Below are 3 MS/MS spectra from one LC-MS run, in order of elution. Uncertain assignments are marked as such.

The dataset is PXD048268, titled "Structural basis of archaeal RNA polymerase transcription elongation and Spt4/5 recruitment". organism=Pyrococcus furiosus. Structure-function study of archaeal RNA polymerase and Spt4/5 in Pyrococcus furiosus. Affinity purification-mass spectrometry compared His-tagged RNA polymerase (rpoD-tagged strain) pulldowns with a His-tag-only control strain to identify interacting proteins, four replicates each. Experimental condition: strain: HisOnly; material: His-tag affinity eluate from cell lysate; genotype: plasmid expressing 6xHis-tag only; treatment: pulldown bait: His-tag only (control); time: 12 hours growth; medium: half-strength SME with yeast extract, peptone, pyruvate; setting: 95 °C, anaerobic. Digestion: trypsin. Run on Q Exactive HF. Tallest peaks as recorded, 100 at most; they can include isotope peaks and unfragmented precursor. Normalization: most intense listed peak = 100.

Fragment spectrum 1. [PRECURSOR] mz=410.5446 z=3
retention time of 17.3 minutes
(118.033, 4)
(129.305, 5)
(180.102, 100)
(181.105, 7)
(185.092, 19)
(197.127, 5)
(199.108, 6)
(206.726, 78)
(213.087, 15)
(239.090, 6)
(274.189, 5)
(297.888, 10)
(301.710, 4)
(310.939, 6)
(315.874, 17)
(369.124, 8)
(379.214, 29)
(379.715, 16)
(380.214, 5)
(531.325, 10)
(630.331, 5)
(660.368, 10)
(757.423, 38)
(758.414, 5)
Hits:
#1 LM[Oxidation]PDPEEVRK	90%
Mass error: -0.2 ppm | Share of listed intensity explained: 27%
Peak assignments:
- 757.42: y6
- 379.21: y6(2+)
- 379.72: y6(2+)+i
- 531.33: y4
- 660.37: y5
- 197.13: b2-CH4SO
- 380.21: y6(2+)+2i

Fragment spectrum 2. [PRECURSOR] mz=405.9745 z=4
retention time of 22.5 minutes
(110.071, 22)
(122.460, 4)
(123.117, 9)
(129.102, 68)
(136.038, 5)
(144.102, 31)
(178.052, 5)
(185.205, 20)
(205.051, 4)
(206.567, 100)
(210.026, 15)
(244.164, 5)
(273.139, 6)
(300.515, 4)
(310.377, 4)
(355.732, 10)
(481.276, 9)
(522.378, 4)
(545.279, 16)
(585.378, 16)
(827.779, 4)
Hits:
#1 GVVIDKEVVHPGM[Oxidation]PK	60%
Peak assignments:
- 129.10: a2
- 110.07: H immonium
- 545.28: y5
- 481.28: y5-CH4SO
- 273.14: y5(2+)
- 244.16: y2

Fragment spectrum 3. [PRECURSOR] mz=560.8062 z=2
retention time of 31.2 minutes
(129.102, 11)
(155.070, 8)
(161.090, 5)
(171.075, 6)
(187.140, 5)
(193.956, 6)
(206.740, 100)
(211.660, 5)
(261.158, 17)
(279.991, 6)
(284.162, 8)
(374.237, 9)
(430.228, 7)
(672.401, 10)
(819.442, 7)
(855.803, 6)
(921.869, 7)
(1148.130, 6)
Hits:
#1 STLM[Oxidation]NALLGGK	90%
Mass error: +1.8 ppm | Share of listed intensity explained: 32%
Peak assignments:
- 261.16: y3
- 129.10: y1-H2O
- 672.40: y7
- 374.24: y4
- 284.16: b3-H2O
- 819.44: y8
- 171.08: b2-H2O
- 161.09: a2